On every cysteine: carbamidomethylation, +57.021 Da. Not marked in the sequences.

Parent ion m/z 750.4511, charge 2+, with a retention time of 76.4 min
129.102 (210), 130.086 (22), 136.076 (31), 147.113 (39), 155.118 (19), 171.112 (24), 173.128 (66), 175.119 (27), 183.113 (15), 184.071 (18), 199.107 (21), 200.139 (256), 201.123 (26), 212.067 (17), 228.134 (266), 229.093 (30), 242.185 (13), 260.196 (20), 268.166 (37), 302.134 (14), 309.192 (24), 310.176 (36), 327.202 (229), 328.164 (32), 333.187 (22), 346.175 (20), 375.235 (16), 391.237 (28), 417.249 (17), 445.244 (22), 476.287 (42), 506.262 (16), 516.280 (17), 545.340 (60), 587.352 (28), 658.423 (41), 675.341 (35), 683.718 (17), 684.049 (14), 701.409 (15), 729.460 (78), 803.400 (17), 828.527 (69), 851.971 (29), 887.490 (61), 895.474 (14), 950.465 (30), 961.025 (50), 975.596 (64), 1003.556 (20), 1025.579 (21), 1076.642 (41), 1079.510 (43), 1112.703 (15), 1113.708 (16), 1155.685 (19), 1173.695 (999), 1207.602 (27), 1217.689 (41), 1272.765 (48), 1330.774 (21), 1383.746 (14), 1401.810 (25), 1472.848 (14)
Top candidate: NLVPTFVALGLSLR
Confidence: firm
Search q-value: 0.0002; Order taken from the database: N1-L2, G10-L11, S12-L13
Ions assigned:
129.102 210 n/a
130.086 22 n/a
136.076 31 n/a
147.113 39 n/a
155.118 19 n/a
171.112 24 int. VA
173.128 66 n/a
175.119 27 y1
183.113 15 n/a
184.071 18 n/a
199.107 21 int. PT
200.139 256 a2
201.123 26 n/a
212.067 17 n/a
228.134 266 b2
229.093 30 n/a
242.185 13 n/a
260.196 20 n/a
268.166 37 n/a
302.134 14 n/a
309.192 24 b3-H2O
310.176 36 b3-NH3
327.202 229 b3
328.164 32 int. PTF-H2O
333.187 22 n/a
346.175 20 int. PTF
375.235 16 y3
391.237 28 n/a
417.249 17 n/a
445.244 22 int. VPTF
476.287 42 n/a
506.262 16 n/a
516.280 17 int. PTFVA
545.340 60 y5
587.352 28 y11 2+
658.423 41 y6
675.341 35 n/a
683.718 17 n/a
684.049 14 n/a
701.409 15 n/a
729.460 78 y7
803.400 17 n/a
828.527 69 y8
851.971 29 n/a
887.490 61 n/a
895.474 14 n/a
950.465 30 n/a
961.025 50 n/a
975.596 64 y9
1003.556 20 n/a
1025.579 21 n/a
1076.642 41 y10
1079.510 43 n/a
1112.703 15 n/a
1113.708 16 n/a
1155.685 19 y11-H2O
1173.695 999 y11
1207.602 27 n/a
1217.689 41 n/a
1272.765 48 y12
1330.774 21 n/a
1383.746 14 n/a
1401.810 25 n/a
1472.848 14 n/a
Probably mixed in: SLKFATEAAITILRIDDMIK/3 at m/z 750.42, with y1 (147.113) | b2 (201.123) | y2 (260.196) | y3 (391.237) | b4 (476.287) | y4 (506.262) | y8 (1003.556) | y10 (1217.689) | y11 (1330.774) | y12 (1401.810) | y13 (1472.848)

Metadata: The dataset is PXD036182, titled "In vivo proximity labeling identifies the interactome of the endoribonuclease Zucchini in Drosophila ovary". organism=Drosophila melanogaster. The sample: material: ovary; extract: streptavidin-enriched biotinylated peptides. The sample was digested using trypsin. Fragmentation was carried out by HCD, with Orbitrap Eclipse as the instrument.